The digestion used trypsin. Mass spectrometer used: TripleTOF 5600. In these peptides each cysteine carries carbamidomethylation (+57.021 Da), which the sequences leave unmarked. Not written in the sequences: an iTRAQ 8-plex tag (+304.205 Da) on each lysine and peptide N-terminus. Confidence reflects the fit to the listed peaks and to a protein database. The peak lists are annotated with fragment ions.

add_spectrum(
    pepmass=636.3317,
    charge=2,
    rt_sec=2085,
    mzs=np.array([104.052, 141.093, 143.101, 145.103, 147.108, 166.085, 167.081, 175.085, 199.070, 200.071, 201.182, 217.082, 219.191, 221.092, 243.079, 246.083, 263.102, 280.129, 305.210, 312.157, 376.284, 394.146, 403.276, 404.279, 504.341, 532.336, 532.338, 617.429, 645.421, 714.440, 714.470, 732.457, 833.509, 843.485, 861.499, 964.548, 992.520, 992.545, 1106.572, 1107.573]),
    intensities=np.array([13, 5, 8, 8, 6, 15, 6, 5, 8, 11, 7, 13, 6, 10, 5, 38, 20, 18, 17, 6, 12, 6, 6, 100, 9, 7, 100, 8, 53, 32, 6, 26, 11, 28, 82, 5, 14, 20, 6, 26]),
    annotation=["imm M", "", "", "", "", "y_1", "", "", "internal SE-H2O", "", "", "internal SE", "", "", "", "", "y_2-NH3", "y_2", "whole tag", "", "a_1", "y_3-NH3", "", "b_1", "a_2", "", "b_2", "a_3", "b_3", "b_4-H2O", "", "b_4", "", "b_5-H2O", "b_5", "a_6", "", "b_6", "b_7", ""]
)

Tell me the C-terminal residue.
F, phenylalanine.

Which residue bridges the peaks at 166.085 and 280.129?
It works out to 114.044, which fits asparagine (N) (residue mass 114.043).

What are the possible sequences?
  VQLSEMNF 0.99

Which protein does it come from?
Cytochrome f (petA, A0A191UJ85), residues 313 to 320; number of other genes with the same peptide: 3.

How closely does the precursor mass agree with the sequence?
Theory gives m/z 636.3340; the error is then -3.6 ppm.

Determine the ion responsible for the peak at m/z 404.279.
The peak at m/z 404.279 is assigned to b_1, which represents the first residue (V), charge 1+.